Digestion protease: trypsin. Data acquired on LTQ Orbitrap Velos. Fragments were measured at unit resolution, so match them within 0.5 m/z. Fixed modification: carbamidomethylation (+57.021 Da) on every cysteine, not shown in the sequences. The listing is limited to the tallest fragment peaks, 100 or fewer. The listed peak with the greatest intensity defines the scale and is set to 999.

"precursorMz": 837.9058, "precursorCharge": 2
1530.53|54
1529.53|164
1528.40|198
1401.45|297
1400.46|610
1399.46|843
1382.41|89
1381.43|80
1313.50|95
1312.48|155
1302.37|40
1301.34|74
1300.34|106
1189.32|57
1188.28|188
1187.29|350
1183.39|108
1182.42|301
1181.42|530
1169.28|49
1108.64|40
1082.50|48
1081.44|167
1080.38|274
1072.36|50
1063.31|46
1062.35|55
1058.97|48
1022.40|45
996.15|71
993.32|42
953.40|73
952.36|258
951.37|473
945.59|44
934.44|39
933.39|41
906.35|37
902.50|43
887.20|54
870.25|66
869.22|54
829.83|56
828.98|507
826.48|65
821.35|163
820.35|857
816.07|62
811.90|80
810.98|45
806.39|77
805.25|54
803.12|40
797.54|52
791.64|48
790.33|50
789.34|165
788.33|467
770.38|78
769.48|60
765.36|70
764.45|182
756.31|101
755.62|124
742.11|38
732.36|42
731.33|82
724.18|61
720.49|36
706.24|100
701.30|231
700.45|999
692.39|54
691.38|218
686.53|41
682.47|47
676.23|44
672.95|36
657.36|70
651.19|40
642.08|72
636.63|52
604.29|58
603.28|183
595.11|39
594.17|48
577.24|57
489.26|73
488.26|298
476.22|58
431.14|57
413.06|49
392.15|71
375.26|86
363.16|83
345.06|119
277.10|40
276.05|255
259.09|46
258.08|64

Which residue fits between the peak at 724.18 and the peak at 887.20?
The gap amounts to 163.02; the matching residue is tyrosine (Y) at residue mass 163.06.

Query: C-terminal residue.
Residue: lysine (K).

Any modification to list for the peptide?
No modifications to list.

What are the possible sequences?
FQSMTEYGKDLVEK [secure]

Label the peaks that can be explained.
m/z 276.05: y2 or b2
m/z 345.06: b3-H2O
m/z 363.16: b3
m/z 375.26: y3
m/z 488.26: y4
m/z 489.26: y4 isotope
m/z 603.28: y5
m/z 604.29: y5 isotope
m/z 691.38: y12-H2O++ or b12-H2O++
m/z 700.45: y12++ or b12++
m/z 706.24: b6-H2O
m/z 724.18: b6
m/z 731.33: y6
m/z 732.36: y6 isotope
m/z 764.45: y13++
m/z 770.38: y7-H2O
m/z 788.33: y7
m/z 789.34: y7 isotope
m/z 828.98: precursor-H2O++
m/z 869.22: b7-H2O
m/z 870.25: b7-NH3
m/z 887.20: b7
m/z 933.39: y8-H2O
m/z 951.37: y8
m/z 952.36: y8 isotope
m/z 1062.35: y9-H2O
m/z 1072.36: b9
m/z 1080.38: y9
m/z 1081.44: y9 isotope
m/z 1169.28: b10-H2O
m/z 1181.42: y10
m/z 1182.42: y10 isotope
m/z 1187.29: b10
m/z 1188.28: b10 isotope
m/z 1300.34: b11
m/z 1301.34: b11 isotope
m/z 1312.48: y11
m/z 1313.50: y11 isotope
m/z 1382.41: b12-NH3 or y12-NH3
m/z 1399.46: y12 or b12
m/z 1528.40: b13
m/z 1529.53: b13 isotope

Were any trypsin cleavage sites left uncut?
1, on the C-terminal side of K9.

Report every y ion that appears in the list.
y3, y4, y5, y6, y7, y8, y9, y10, y11 and y13.

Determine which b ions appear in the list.
b3, b6, b7, b9, b10, b11 and b13.